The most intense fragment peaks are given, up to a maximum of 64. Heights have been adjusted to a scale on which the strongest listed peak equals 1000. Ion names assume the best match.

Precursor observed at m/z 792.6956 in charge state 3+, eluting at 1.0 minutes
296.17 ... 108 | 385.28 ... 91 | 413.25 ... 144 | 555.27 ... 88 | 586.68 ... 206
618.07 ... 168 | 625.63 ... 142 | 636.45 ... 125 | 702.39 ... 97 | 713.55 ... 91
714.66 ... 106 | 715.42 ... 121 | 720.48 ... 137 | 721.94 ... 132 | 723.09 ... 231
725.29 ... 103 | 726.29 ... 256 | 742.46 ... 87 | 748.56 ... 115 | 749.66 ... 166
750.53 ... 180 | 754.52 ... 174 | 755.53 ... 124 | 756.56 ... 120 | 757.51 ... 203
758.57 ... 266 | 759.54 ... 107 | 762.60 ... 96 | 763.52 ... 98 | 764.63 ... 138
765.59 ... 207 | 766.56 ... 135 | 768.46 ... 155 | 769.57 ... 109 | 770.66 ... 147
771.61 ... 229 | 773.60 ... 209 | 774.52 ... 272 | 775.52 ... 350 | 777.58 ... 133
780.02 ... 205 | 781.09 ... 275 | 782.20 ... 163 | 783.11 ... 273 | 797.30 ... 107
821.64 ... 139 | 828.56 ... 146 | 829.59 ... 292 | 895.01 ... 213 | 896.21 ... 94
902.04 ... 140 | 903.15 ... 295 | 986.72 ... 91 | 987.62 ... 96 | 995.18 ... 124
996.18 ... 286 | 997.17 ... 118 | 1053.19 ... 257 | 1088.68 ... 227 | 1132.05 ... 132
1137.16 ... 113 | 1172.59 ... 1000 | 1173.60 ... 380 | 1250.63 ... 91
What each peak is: b6-NH3 or y20+++ at 702.39 | b14++ at 713.55 | y14++ at 723.09 | y21+++ at 726.29 | y15++ at 758.57 | y7 at 765.59 | y17++ at 829.59 | y18++ at 903.15 | y19++ at 996.18 | y20++ at 1053.19 | y21++ at 1088.68 | y22++ at 1132.05 | y12 at 1250.63
Leading candidate: LSANWM(ox)AAAGHP(ox)GEDAGLYDAVK (60%) / LSANWMAAAGH(ox)P(ox)GEDAGLYDAVK (15%) / LSANW(ox)MAAAGHP(ox)GEDAGLYDAVK (5%) / none of these (20%)
These differ only in where the modification sits.
Precursor neutral mass: 2375.065 Da

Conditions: Protease used: trypsin. What were the spectra measured on? LTQ Orbitrap Velos. Expect fragment mass errors of up to 0.5 m/z.